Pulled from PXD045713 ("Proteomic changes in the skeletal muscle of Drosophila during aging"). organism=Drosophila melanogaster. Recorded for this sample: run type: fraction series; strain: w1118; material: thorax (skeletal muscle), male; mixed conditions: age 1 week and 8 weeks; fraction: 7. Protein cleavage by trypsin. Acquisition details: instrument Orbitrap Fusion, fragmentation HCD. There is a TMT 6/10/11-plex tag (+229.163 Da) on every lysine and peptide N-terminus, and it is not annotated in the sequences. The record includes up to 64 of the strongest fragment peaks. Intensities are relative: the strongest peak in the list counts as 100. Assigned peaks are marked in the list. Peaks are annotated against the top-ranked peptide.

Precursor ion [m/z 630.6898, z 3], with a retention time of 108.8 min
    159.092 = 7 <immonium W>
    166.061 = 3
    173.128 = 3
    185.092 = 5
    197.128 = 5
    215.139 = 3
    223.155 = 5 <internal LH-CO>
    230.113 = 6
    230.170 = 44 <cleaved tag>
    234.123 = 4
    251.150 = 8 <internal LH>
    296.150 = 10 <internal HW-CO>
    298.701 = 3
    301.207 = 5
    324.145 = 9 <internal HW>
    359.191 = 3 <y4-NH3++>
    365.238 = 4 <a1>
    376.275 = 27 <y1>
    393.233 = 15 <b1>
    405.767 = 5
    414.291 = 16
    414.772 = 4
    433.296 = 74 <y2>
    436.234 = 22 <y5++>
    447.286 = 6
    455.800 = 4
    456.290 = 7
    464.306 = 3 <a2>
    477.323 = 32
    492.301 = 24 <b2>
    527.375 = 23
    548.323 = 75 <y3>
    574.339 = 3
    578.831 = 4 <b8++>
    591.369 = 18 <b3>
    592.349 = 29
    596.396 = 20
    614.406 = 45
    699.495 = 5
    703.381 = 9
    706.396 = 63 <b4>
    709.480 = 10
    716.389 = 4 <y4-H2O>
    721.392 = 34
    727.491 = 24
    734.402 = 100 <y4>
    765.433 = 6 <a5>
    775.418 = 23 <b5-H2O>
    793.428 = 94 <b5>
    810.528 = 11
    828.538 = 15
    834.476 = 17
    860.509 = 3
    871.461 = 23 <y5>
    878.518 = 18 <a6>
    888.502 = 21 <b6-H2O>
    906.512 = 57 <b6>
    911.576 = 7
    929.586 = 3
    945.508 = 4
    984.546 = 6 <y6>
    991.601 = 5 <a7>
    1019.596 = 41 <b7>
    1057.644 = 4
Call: YVVDSILHWDGK, 0.99
Elemental formula: C83[13C]8H138N18[15N]2O23; Monoisotopic mass: 1889.0453 Da; Precursor error: +1.2 ppm; Intensity explained: 68%; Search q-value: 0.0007; From protein: Venom dipeptidyl peptidase 4 (ome, A2RVG6); Species: Drosophila melanogaster